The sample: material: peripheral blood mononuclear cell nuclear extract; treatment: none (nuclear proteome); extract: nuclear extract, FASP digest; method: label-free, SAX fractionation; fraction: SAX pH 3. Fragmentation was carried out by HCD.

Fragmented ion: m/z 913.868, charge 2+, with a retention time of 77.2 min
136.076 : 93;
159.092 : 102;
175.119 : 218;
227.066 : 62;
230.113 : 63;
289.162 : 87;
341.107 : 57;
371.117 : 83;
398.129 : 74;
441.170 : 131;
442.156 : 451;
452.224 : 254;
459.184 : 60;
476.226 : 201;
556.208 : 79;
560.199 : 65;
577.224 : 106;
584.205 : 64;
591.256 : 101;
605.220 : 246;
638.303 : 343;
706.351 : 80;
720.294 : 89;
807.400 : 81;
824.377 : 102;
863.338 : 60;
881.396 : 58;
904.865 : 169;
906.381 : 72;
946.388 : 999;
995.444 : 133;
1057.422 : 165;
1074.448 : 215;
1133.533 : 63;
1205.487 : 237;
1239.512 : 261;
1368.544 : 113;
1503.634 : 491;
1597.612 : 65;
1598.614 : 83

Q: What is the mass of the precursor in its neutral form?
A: A neutral mass of 1825.721 Da follows from (m/z − 1.00728) × 2.

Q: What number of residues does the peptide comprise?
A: A total of 14 residues.

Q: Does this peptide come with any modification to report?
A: No modification to report.

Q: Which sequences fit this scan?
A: QTNDYMQPEEDWDR
Reliability: near certain
Competing matches: none

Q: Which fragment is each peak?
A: Imm-Y = 136.08, Imm-W = 159.09, y1+ = 175.12, b2+ = 230.11, b4-H2O+ = 441.17, b4-NH3+ = 442.16, b4+ = 459.18, y3+ = 476.23, internal EEDW = 560.20, y4+ = 591.26, b5-NH3+ = 605.22, y5+ = 720.29, b7-H2O+ = 863.34, precursor-H2O++ = 904.87, y7+ = 946.39, y8-NH3+ = 1057.42, y8+ = 1074.45, y9+ = 1205.49, y10+ = 1368.54, y12+ = 1597.61, y12+ 13C = 1598.61

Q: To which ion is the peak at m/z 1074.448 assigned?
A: The peak at m/z 1074.448 is the ion y8+, which here means the last 8 residues (QPEEDWDR), charge 1+.

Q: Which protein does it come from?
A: Alpha-actinin-1 (ACTN1, P12814), residues 8 to 21.

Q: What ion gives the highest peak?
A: m/z 946.388 represents y7+, namely the last 7 residues (PEEDWDR), charge 1+.

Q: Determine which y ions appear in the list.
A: y1, y3, y4, y5, y7, y8, y9, y10 and y12.